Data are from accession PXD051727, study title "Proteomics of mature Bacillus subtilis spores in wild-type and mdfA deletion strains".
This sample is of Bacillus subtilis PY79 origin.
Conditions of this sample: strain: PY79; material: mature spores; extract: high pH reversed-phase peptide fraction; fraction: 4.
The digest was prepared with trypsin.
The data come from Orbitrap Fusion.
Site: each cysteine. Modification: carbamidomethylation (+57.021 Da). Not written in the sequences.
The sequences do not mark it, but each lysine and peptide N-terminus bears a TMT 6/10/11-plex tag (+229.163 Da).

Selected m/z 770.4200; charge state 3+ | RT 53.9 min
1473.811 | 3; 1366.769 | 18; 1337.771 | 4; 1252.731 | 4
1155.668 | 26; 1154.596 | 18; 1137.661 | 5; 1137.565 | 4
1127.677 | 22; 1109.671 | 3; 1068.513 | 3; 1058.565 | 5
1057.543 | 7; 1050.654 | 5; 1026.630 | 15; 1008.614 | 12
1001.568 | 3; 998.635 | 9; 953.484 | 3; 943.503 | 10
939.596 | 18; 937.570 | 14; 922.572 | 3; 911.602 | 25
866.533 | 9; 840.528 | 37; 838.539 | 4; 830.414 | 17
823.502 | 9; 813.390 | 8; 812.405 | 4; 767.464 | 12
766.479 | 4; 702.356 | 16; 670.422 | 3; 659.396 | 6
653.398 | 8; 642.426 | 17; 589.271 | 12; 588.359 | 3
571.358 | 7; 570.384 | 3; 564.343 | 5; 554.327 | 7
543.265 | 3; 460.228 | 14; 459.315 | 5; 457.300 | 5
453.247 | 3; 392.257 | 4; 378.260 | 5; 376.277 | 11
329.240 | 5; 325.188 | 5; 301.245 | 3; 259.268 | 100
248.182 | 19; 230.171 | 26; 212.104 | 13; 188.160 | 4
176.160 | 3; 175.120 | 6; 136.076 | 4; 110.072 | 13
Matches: {"RANVLGVSEPNIQIEGNNR": "99%"}
PTMs: only the fixed ones
Chemical formula: C94[13C]4H166N31[15N]O32
Calculated monoisotopic mass: 2308.2450 Da
Error: -3.0 ppm
Bond coverage: 14 of 18
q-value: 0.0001
From protein: Protein translocase subunit SecDF (secDF, O32047)
Protein positions: 71-89
Residues the ladder does not order: R1-N3, G16-N18
Fragment matches: 175.12 (y1+), 212.10 (PN internal), 230.17 (cleaved tag), 325.19 (PNI internal), 392.26 (b5++), 453.25 (PNIQ internal), 460.23 (y4+), 554.33 (b3-NH3+), 571.36 (b3+), 589.27 (y5+), 642.43 (a4+), 653.40 (b4-NH3+), 670.42 (b4+), 702.36 (y6+), 766.48 (b5-NH3+), 812.41 (y7-H2O+), 813.39 (y7-NH3+), 823.50 (b6-NH3+), 830.41 (y7+), 840.53 (b6+), 911.60 (a7+), 922.57 (b7-NH3+), 939.60 (b7+), 943.50 (y8+), 998.64 (a8+), 1008.61 (b8-H2O+), 1026.63 (b8+), 1057.54 (y9+), 1127.68 (a9+), 1137.57 (y10-NH3+), 1137.66 (b9-H2O+), 1154.60 (y10+), 1155.67 (b9+), 1252.73 (b10+), 1366.77 (b11+)